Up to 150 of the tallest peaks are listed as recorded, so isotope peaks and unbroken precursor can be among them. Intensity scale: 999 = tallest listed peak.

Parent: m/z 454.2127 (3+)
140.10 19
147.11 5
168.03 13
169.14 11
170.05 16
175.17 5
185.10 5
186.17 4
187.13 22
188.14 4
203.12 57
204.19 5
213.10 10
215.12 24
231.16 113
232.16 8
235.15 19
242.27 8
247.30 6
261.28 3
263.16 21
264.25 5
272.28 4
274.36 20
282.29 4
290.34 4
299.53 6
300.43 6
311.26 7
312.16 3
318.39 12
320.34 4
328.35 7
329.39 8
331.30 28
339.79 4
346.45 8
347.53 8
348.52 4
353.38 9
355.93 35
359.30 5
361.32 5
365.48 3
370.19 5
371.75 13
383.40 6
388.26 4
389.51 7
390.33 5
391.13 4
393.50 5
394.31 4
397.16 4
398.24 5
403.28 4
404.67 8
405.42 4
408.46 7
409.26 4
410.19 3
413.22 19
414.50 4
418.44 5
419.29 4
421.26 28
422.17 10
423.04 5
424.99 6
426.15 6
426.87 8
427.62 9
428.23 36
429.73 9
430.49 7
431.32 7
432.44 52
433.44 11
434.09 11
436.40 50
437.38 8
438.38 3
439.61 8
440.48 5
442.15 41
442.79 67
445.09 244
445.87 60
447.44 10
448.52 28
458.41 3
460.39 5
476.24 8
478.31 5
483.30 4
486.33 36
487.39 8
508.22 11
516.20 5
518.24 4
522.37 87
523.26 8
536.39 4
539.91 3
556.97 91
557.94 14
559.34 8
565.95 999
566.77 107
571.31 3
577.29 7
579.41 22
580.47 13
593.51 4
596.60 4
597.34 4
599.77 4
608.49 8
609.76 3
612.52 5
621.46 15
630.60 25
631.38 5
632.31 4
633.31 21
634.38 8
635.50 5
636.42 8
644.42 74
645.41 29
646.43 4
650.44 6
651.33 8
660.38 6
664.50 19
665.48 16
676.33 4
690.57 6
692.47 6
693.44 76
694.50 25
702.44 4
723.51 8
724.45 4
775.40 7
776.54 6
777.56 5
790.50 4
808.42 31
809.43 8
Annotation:
  355.93 y6++
  522.37 y9++ +FAD
  565.95 y10++ +S
  630.60 y11++ +E
  231.16 b2 +TE
  215.12 y2-NH3
  808.42 y7-NH3
  633.31 b6-H2O
  203.12 a2
  556.97 y10-H2O++ or b10-NH3++
  634.38 b6-H2O M+1
  809.43 y7-NH3 M+1
Assignment: TESFADLNHNGR (confident)
Modified residues: none; Theoretical neutral mass: 1359.6167 Da; Explained intensity: 45%; Cleavages seen: 4 of 11; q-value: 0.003; Measured neutral mass: 1359.616 Da; Stretches of unproven order: F4-D6, L7-R12

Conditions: The study's record names Bathymodiolus thermophilus and Bathymodiolus azoricus. Sample details: material: gill tissue. The protease here was trypsin. Fragment tolerance: 0.5 m/z.